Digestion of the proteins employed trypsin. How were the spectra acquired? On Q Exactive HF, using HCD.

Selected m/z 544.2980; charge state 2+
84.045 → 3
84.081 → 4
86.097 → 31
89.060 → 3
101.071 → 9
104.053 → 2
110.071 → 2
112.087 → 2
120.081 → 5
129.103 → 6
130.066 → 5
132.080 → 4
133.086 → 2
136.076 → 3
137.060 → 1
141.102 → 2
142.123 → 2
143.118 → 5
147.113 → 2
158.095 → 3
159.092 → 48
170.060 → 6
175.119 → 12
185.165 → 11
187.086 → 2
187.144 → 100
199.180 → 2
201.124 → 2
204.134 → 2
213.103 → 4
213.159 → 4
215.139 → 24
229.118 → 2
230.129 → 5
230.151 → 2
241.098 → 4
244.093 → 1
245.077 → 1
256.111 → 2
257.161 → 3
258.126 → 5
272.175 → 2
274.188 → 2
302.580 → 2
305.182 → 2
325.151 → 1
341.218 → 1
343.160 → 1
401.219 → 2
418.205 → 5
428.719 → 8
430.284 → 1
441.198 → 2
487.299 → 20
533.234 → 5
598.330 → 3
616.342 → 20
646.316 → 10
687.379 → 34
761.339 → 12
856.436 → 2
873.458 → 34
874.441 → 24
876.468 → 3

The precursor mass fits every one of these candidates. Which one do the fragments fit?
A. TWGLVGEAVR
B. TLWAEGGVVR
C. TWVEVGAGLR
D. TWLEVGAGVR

Result: B, TLWAEGGVVR.

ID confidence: 0.99
Annotated peaks: 187.144 (a2), 159.092 (W immonium), 687.379 (y7), 873.458 (y8), 86.097 (L/I immonium), 215.139 (b2), 616.342 (y6), 487.299 (y5), 175.119 (y1), 428.719 (y8-NH3++), 230.129 (int(WA-CO)), 258.126 (int(WA)), 257.161 (y2-NH3), 158.095 (y1-NH3), 84.045 (E-H2O immonium), 598.330 (y6-H2O), 112.087 (R-NH3 immonium), 401.219 (b3), 274.188 (y2), 856.436 (y8-NH3), 343.160 (int(EGGV)), 244.093 (int(EGG))